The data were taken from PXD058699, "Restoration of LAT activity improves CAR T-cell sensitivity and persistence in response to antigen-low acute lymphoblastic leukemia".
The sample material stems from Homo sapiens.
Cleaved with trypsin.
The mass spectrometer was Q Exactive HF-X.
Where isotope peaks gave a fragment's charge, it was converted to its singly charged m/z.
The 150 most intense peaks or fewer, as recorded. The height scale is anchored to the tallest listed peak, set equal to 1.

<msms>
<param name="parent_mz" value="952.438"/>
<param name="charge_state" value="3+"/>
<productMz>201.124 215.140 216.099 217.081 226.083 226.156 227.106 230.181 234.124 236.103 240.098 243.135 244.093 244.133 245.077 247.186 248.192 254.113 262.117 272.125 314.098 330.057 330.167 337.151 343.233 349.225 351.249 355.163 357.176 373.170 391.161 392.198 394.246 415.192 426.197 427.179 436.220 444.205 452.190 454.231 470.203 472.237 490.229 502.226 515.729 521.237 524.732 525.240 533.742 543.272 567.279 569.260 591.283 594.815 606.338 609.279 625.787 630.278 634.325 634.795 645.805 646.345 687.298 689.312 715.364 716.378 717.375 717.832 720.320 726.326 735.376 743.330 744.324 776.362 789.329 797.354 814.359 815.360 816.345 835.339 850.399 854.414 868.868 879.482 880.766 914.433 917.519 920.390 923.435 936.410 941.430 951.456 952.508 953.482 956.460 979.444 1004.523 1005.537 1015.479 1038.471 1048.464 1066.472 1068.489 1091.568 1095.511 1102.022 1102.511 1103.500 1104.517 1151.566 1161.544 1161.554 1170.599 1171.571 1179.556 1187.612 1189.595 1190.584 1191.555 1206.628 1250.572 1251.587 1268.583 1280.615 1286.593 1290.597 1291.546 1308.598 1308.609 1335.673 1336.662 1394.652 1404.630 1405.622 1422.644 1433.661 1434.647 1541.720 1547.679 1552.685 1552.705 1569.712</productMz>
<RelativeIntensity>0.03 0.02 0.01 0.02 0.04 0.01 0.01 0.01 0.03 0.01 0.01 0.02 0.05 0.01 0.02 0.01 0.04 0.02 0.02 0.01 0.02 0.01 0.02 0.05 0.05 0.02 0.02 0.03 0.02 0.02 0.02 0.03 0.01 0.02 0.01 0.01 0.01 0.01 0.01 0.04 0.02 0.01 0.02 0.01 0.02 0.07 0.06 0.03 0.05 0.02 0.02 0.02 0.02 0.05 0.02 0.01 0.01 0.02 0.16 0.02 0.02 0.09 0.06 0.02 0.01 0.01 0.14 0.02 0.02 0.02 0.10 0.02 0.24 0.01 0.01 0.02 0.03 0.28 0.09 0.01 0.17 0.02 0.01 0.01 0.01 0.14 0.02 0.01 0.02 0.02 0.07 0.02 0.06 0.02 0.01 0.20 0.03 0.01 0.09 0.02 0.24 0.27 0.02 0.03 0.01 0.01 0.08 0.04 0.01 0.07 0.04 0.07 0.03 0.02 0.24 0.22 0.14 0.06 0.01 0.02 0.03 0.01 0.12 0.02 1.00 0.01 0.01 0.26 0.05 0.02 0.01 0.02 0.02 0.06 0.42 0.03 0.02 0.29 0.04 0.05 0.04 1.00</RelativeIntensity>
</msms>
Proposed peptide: R(+6)NDEITDESLENFPSSTVAGGSQS(ph)PK(+4), fairly high
Chemical formula: C108[13C]6H178[2H]4N33O50P; Calculated monoisotopic mass: 2854.2903 Da; Bond coverage: 21 of 25; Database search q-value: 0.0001; Organism: Homo sapiens; Measured neutral mass: 2854.292 Da; Order not fixed by the main ion series: R1-D3, P14-S15, P25-K26
Marked peaks: SL internal = 201.12; IT internal = 215.14; SQ internal = 216.10; TD internal = 217.08; EN-H2O internal = 226.08; y2-H2O = 230.18; NF-CO internal = 234.12; EI internal = 243.14; EN internal = 244.09; DE internal = 245.08; y2 = 248.19; NF internal = 262.12; y4++ = 272.13; ITD internal = 330.17; LEN internal = 357.18; PSST internal = 373.17; ENF internal = 391.16; b3 = 392.20; y3 = 415.19; SLEN internal = 444.21; PSSTV internal = 472.24; b8++ = 490.23; b4 = 521.24; b9-H2O++ = 524.73; y4-H2O = 525.24; b9++ = 533.74; y13-H3PO4++ = 594.82; y5 = 630.28; b5 = 634.33; y13-H2O++ = 634.80; b11-H2O++ = 645.81; y7-H3PO4 = 646.35; y6 = 687.30; b6 = 735.38; y7 = 744.32; b13-H2O++ = 776.36; y8-H2O = 797.35; y8 = 815.36; b7 = 850.40; y9 = 914.43; b8 = 979.44; y11-H3PO4 = 1004.52; y10 = 1015.48; b9-H2O = 1048.46; b9 = 1066.47; y12-H3PO4 = 1091.57; y11 = 1102.51; a10 = 1151.57; b10-H2O = 1161.54; b10 = 1179.56; y13-H2O = 1268.58; y13 = 1286.59; b11-H2O = 1290.60; b11 = 1308.60; y14-H3PO4 = 1335.67; a12 = 1394.65; b12-H2O = 1404.63; b12-NH3 = 1405.62; b12 = 1422.64; y14 = 1433.66; a13 = 1541.72; b13-NH3 = 1552.69; b13 = 1569.71